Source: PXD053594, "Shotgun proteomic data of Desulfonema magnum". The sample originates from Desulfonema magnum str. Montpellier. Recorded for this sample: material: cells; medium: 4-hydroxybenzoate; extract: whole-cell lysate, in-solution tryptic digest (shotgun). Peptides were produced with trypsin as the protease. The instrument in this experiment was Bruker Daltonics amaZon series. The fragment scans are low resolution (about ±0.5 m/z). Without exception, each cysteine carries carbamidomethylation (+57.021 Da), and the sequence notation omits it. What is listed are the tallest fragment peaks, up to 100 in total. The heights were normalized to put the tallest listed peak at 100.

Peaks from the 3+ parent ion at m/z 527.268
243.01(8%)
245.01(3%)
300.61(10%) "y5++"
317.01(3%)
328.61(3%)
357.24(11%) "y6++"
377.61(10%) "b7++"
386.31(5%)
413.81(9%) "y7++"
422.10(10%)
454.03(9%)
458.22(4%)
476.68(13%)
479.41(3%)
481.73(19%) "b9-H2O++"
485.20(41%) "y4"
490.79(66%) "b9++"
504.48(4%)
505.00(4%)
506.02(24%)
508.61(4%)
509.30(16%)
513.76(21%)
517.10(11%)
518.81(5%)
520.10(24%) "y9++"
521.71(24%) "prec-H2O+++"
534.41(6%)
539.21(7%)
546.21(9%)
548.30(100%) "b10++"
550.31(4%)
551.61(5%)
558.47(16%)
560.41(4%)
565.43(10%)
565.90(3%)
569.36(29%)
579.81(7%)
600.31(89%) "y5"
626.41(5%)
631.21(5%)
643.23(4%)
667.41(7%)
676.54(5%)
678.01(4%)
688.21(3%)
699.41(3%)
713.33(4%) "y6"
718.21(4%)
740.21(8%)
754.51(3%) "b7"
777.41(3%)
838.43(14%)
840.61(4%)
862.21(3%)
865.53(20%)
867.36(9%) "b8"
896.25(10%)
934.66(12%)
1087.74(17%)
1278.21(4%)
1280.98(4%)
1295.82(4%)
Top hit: MADHSVIILDPVNR
Assignment confidence: 90%
Other contenders: none close
Mods: none | Elemental formula: C68H114N20O21S | Calculated mass: 1578.8188 Da | Share of listed intensity explained: 52% | Bond coverage: 5 of 13 | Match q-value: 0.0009 | Protein's organism: Desulfonema magnum | Measured neutral mass: 1578.782 Da | Residues the ladder does not order: M1-S5, V6-I7, P11-R14